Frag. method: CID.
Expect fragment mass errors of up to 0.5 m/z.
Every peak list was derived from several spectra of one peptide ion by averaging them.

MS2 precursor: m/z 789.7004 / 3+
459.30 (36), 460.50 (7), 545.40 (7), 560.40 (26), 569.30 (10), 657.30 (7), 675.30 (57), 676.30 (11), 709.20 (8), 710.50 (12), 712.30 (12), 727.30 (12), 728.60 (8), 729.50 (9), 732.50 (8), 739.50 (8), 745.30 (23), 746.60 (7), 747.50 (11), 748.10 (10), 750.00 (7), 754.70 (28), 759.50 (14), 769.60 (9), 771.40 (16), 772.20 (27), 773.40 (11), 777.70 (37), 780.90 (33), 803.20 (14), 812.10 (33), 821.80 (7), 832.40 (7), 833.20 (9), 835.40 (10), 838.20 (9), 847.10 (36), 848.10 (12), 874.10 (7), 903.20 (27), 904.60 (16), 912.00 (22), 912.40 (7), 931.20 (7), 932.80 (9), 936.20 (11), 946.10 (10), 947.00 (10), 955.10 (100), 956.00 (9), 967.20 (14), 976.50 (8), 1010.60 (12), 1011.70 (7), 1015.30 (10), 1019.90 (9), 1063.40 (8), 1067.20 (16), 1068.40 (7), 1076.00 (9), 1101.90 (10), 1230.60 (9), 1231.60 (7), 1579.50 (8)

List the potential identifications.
{"SELSQSIEQDISM[Oxidation]DIDTPSQK": "firm, 99%"}

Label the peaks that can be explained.
m/z 955.10: b17^2
m/z 675.30: y6
m/z 459.30: y4
m/z 847.10: b15^2
m/z 812.10: y14^2
m/z 560.40: y5 or y10-H2O^2
m/z 745.30: b7
m/z 912.00: y16^2
m/z 771.40: y7-NH3
m/z 904.60: b16^2
m/z 1067.20: y19-H2O^2
m/z 1010.60: y18-H2O^2
m/z 727.30: b7-H2O
m/z 676.30: y6 M+1
m/z 747.50: y13^2
m/z 569.30: y10^2
m/z 946.10: b17-H2O^2
m/z 1230.60: b11
m/z 1019.90: y18^2
m/z 1076.00: y19^2
m/z 1579.50: b14
m/z 657.30: y6-H2O
m/z 545.40: b5
m/z 1231.60: b11 M+1

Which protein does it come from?
Structural maintenance of chromosomes protein 3 (psm3, O42649), residues 1049 to 1069.

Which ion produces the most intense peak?
Identity of m/z 955.10: b17^2 - the first 17 residues (SELSQSIEQDISMDIDT), charge 2+.